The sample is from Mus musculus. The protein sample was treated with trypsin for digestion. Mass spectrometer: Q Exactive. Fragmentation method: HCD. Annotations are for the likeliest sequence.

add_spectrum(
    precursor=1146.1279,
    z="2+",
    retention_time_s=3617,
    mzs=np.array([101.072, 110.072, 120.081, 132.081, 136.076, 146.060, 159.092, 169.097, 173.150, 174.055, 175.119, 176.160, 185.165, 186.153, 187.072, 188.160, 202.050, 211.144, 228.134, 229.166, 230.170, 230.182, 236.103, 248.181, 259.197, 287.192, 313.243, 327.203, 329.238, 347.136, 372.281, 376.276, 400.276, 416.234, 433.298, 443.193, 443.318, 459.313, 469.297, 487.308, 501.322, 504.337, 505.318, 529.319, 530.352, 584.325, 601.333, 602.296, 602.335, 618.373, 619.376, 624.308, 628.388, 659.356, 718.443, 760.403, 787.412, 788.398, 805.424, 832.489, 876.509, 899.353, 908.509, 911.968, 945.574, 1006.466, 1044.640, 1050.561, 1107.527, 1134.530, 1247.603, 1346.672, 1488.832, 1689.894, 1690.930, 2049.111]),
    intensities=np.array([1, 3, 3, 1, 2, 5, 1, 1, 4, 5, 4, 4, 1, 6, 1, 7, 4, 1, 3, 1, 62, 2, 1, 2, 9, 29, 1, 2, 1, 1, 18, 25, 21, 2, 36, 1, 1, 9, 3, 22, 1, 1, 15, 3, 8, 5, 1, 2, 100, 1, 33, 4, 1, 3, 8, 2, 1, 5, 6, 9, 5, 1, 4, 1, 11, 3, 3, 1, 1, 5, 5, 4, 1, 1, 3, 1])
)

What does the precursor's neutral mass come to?
The m/z less the proton mass (1.00728), all multiplied by 2, is 2290.241 Da.

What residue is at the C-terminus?
Residue: lysine (K).

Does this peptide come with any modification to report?
Yes, a TMT 6/10/11-plex tag on the N-terminus, dioxidation on W7 and a TMT 6/10/11-plex tag on K16.

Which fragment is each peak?
376.276 [y1]; 433.298 [y2]; 619.376 [y3]; 718.443 [y4]; 832.489 [y5]; 945.574 [y6]; 1044.640 [y7]; 287.192 [b1]; 400.276 [b2]; 487.308 [b3]; 602.335 [b4]; 659.356 [b5]; 788.398 [b6]; 1006.466 [b7]; 1134.530 [b8]; 1247.603 [b9]; 1346.672 [b10]; 469.297 [b3-18]; 584.325 [b4-18]; 259.197 [a1]; 372.281 [a2]; 459.313 [a3]; 760.403 [a6]; 187.072 [GE internal]; 228.134 [LN internal]; 327.203 [VLN internal]; 347.136 [W(+31.99)Q internal]; 101.072 [immonium Q]; 159.092 [immonium W]; 230.170 [cleaved tag]

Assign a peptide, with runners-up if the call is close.
(+229.16)-GLSDGEW(+31.99)QLVLNVWGK(+229.16) - high, 90%

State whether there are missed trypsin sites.
None.

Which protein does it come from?
Myoglobin (Mb, P04247), residues 2 to 17.